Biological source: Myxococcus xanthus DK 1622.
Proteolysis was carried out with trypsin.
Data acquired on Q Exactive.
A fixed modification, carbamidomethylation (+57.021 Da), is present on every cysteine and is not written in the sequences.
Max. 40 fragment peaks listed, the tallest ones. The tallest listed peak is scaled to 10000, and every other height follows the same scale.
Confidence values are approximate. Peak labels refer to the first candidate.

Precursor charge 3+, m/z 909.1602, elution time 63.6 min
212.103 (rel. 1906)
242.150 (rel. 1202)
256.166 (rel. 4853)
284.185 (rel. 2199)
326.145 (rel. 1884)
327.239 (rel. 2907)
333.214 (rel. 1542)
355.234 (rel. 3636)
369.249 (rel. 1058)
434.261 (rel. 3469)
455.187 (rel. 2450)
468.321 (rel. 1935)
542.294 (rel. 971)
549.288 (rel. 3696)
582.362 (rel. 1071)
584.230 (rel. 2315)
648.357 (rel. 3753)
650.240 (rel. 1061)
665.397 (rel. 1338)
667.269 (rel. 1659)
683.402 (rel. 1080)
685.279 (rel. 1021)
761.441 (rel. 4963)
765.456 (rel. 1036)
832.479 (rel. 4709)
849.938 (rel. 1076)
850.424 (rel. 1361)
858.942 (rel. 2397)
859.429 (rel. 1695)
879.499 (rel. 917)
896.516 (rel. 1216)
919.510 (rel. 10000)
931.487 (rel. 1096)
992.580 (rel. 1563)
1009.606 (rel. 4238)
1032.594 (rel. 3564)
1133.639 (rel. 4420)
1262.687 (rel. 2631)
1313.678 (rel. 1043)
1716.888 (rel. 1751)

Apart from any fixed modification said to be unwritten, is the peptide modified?
No, none.

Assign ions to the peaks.
212.10,internal PN
242.15,internal AAV
256.17,b3
326.15,internal PNN
327.24,a4
333.21,y3
355.23,b4
434.26,y4
455.19,internal PNNE
468.32,b5
549.29,y5
582.36,b6
584.23,internal PNNEE
648.36,y6
665.40,b7-18
683.40,b7
685.28,internal PNNEET
761.44,y7
765.46,b8-17
832.48,y8
849.94,y16-18^2+
850.42,y16-17^2+
858.94,y16^2+
879.50,b9-17
896.52,b9
919.51,y9
992.58,b10-17
1009.61,b10
1032.59,y10
1133.64,y11
1262.69,y12

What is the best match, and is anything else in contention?
LAAVLNTVNLPNNEETLSAIVDTSVK - 99%

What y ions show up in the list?
y3, y4, y5, y6, y7, y8, y9, y10, y11, y12 and y16.